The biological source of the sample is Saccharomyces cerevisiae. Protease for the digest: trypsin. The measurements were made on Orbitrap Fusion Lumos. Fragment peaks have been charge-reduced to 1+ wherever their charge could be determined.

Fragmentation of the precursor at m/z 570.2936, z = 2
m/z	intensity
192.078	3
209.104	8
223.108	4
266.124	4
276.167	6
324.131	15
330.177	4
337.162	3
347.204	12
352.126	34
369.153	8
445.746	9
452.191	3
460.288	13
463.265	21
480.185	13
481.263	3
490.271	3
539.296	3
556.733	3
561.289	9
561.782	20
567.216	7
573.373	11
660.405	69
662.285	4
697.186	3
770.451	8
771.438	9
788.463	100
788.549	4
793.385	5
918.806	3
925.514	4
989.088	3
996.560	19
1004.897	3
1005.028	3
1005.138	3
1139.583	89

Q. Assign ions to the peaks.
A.
AH internal 209.104
HQ internal 266.124
y2 276.167
a3 324.131
y3-NH3 330.177
AHQ internal 337.162
y3 347.204
b3 352.126
a4 452.191
y4 460.288
y8 2+ 463.265
b4 480.185
y9-NH3 2+ 490.271
precursor-H2O 2+ 561.289
precursor-NH3 2+ 561.782
b5 567.216
y5 573.373
y6 660.405
b6-H2O 662.285
y7-H2O 770.451
y7-NH3 771.438
y7 788.463
b7 793.385
y8 925.514
y9 996.560
precursor 1139.583

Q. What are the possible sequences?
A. (fo)-DAHQSLLATR, 90%

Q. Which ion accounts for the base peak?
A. The signal at m/z 788.463 is annotated y7: the last 7 residues (QSLLATR), charge 1+.

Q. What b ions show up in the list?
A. b3, b4, b5 and b7.

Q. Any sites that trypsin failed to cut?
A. Missed sites: 0.